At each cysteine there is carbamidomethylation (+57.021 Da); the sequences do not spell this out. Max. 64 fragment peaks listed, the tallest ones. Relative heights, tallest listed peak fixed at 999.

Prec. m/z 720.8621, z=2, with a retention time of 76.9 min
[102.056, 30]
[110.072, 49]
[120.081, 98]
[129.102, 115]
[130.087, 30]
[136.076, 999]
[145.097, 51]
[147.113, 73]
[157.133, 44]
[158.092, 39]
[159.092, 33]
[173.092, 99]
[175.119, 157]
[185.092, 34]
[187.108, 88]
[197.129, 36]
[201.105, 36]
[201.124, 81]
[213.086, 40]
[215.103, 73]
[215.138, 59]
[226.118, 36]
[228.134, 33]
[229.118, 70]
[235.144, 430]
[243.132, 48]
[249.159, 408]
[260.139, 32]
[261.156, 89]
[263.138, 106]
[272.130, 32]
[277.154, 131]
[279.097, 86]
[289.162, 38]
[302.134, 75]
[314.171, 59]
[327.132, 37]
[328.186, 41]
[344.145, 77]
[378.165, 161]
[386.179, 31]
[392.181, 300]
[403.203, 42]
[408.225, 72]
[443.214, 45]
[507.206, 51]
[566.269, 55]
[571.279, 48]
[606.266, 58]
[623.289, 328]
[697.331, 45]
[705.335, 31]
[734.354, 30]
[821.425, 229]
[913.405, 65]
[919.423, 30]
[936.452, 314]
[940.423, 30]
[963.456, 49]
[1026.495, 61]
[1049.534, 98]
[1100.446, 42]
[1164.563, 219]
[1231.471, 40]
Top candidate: LYDIDVVGYNNR (0.99)
Modified residues: none; Precursor mass error: +3.6 ppm; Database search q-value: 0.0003
What each peak is:
[102.056, 30] (?)
[110.072, 49] (?)
[120.081, 98] (?)
[129.102, 115] (?)
[130.087, 30] (?)
[136.076, 999] (imm. Y)
[145.097, 51] (?)
[147.113, 73] (?)
[157.133, 44] (?)
[158.092, 39] (y1-NH3)
[159.092, 33] (?)
[173.092, 99] (?)
[175.119, 157] (y1)
[185.092, 34] (?)
[187.108, 88] (int. DV-CO)
[197.129, 36] (?)
[201.105, 36] (?)
[201.124, 81] (int. DI-CO)
[213.086, 40] (?)
[215.103, 73] (int. DV)
[215.138, 59] (?)
[226.118, 36] (?)
[228.134, 33] (?)
[229.118, 70] (int. DI)
[235.144, 430] (?)
[243.132, 48] (?)
[249.159, 408] (a2)
[260.139, 32] (?)
[261.156, 89] (?)
[263.138, 106] (?)
[272.130, 32] (?)
[277.154, 131] (b2)
[279.097, 86] (int. YD)
[289.162, 38] (y2)
[302.134, 75] (?)
[314.171, 59] (int. DVV)
[327.132, 37] (?)
[328.186, 41] (int. IDV)
[344.145, 77] (int. DID)
[378.165, 161] (?)
[386.179, 31] (y3-NH3)
[392.181, 300] (b3)
[403.203, 42] (y3)
[408.225, 72] (?)
[443.214, 45] (int. DIDV)
[507.206, 51] (int. YDID)
[566.269, 55] (y4)
[571.279, 48] (?)
[606.266, 58] (y5-NH3)
[623.289, 328] (y5)
[697.331, 45] (?)
[705.335, 31] (y6-NH3)
[734.354, 30] (?)
[821.425, 229] (y7)
[913.405, 65] (?)
[919.423, 30] (y8-NH3)
[936.452, 314] (y8)
[940.423, 30] (?)
[963.456, 49] (?)
[1026.495, 61] (?)
[1049.534, 98] (y9)
[1100.446, 42] (?)
[1164.563, 219] (y10)
[1231.471, 40] (?)

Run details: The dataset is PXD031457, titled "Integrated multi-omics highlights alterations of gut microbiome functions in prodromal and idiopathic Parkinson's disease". The sample: organism: human gut metagenome; material: feces. The enzyme used for digestion was trypsin. Data acquired on Q Exactive HF.